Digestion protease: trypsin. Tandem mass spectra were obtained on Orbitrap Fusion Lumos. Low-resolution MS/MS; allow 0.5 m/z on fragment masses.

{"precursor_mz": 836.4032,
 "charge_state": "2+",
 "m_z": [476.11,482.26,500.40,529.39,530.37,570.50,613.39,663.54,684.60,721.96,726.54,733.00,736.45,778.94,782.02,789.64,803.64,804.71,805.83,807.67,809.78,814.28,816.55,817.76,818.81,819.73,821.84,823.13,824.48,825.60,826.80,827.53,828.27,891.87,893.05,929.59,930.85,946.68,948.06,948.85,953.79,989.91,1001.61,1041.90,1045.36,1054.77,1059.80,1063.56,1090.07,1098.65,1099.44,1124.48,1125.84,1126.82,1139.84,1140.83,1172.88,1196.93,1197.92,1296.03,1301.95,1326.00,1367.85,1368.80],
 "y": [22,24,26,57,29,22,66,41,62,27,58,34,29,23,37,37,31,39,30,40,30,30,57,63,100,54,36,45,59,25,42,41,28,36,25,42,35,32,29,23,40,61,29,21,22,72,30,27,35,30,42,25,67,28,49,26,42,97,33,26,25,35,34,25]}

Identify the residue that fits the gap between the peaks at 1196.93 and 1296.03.
Measured gap 99.10 versus residue mass 99.07: a match to valine (V).

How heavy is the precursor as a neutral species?
Mass (neutral) 1670.792 Da, computed as (m/z − 1.00728) × 2.

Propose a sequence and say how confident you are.
NDM(+15.99)VAATNILLEQSH
Confidence: 99%

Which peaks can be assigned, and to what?
500.40 [y4+], 529.39 [b5-H2O+], 613.39 [y5+], 721.96 [y13++], 726.54 [y6+], 827.53 [precursor-H2O++], 946.68 [b9+], 953.79 [y8+], 1054.77 [y9+], 1059.80 [b10+], 1125.84 [y10+], 1126.82 [y10+ isotope], 1172.88 [b11+], 1196.93 [y11+], 1197.92 [y11+ isotope], 1296.03 [y12+], 1301.95 [b12+]

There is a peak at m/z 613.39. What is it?
The ion y5+ gives the peak at m/z 613.39; it corresponds to the last 5 residues (LEQSH), charge 1+.